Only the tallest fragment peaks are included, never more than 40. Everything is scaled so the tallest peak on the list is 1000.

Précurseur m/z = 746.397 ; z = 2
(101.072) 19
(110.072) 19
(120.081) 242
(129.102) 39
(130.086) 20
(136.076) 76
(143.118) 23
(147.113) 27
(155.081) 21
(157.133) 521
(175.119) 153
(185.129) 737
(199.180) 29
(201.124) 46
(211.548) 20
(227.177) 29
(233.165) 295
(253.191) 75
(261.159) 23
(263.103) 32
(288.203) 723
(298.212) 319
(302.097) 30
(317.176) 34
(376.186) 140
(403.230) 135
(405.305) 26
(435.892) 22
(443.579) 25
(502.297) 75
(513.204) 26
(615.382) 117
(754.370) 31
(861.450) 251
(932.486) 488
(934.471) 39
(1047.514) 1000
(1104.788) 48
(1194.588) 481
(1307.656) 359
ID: AILFDADMLVDLR
Est. probability: 99%
Close rivals: none close
Elemental formula: C67H110N16O20S
Theoretical neutral mass: 1490.7803 Da
Share of listed intensity explained: 91%
Bonds covered: 10 of 12
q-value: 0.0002
Measured neutral mass: 1490.779 Da
Assignments: {"1047.51": "y(9)", "185.13": "b(2)", "288.20": "y(2)", "157.13": "a(2)", "932.49": "y(8)", "1194.59": "y(10)", "1307.66": "y(11)", "298.21": "b(3)", "233.17": "int. LF-CO", "861.45": "y(7)", "120.08": "imm. F", "175.12": "y(1)", "376.19": "int. LFD", "403.23": "y(3)", "615.38": "y(5)", "502.30": "y(4)", "263.10": "int. FD", "302.10": "int. DAD", "199.18": "int. IL-CO", "227.18": "int. IL", "261.16": "int. LF"}

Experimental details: This sample is of Drosophila melanogaster origin. Conditions of this sample: strain: w1118; material: sperm from seminal vesicles; time: 7 days old; medium: cornmeal medium. The protease here was trypsin. The spectra were recorded on Q Exactive.